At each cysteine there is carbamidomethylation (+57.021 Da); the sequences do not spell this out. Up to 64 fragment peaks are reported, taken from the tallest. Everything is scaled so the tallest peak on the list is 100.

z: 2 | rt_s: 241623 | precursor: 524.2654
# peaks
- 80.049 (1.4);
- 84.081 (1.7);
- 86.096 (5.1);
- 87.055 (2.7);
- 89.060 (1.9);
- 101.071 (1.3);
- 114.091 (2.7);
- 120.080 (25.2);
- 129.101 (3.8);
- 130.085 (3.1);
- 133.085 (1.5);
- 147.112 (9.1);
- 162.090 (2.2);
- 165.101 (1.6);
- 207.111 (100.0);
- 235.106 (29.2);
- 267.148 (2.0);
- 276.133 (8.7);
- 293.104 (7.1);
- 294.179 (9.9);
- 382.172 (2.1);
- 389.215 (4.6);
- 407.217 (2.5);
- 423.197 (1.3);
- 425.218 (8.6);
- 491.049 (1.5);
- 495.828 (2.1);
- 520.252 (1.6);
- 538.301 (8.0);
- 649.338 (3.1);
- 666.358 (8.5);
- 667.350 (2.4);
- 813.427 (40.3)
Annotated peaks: K-NH3 immonium at 84.081; L/I immonium at 86.096; Q immonium at 101.071; F immonium at 120.080; y1-H2O at 129.101; y1-NH3 at 130.085; y1 at 147.112; a2 at 207.111; b2 at 235.106; internal FQ at 276.133; y2 at 294.179; b3 at 382.172; internal FQI at 389.215; y6²⁺ at 407.217; internal FFQ at 423.197; y3 at 425.218; internal FQIM at 520.252; y4 at 538.301; y5-NH3 at 649.338; y5 at 666.358; y6 at 813.427
Leading candidate: SFFQIMFK [very strong, 99%]
Monoisotopic mass: 1046.5259 Da | Intensity explained: 91% | Backbone bonds with an ion: 6 of 7 | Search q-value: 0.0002 | Protein: RNA 3'-terminal phosphate cyclase-like protein (RCL1, Q9Y2P8) | Location: 333-340 | Species: Homo sapiens | Order taken from the database: S1-F2

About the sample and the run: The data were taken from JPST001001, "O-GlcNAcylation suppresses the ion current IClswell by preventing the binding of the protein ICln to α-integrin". The biological material was derived from Homo sapiens. The enzyme used for digestion was trypsin. Measured on Q Exactive.